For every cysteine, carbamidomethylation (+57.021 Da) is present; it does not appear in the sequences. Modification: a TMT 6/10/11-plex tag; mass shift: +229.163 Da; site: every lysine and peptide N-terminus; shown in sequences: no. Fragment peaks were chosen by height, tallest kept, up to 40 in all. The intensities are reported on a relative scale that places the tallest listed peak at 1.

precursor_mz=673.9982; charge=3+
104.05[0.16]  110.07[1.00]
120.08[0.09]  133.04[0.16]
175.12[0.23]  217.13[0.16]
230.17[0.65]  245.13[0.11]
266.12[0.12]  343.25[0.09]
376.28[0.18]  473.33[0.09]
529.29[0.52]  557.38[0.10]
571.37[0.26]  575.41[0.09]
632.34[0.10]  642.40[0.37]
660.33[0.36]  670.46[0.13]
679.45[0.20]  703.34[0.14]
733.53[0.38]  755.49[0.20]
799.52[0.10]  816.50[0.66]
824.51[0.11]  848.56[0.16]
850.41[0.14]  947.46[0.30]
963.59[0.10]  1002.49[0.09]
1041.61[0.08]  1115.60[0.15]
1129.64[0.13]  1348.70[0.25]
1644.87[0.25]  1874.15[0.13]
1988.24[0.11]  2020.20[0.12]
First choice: GQNMLDGGAPFYTTYR, fairly confident, 90%
Chemical formula: C87[13C]4H135N22[15N]O27S
Intensity explained: 32%
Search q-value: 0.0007
Labelled peaks: 104.05 [imm(M)], 120.08 [imm(F)], 175.12 [y(1)], 230.17 [tag ion], 529.29 [b(3)], 632.34 [a(4)], 660.33 [b(4)], 703.34 [y(5)], 850.41 [y(6)], 947.46 [y(7)], 1002.49 [b(8)]

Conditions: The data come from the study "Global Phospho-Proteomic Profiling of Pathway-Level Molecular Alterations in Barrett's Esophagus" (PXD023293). In terms of species, the sample is from Homo sapiens. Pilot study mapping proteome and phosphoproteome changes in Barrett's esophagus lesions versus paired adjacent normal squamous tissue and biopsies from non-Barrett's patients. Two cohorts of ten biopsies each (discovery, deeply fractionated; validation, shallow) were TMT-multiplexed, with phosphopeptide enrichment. Sample conditions: material: esophageal biopsy; multiplexed: Barrett's esophagus, paired adjacent normal and non-Barrett's control biopsies. Digestion enzyme: trypsin. The instrument in this experiment was Q Exactive HF-X. The peak lists were processed by MaxQuant, which moves fragments of known charge to their 1+ m/z.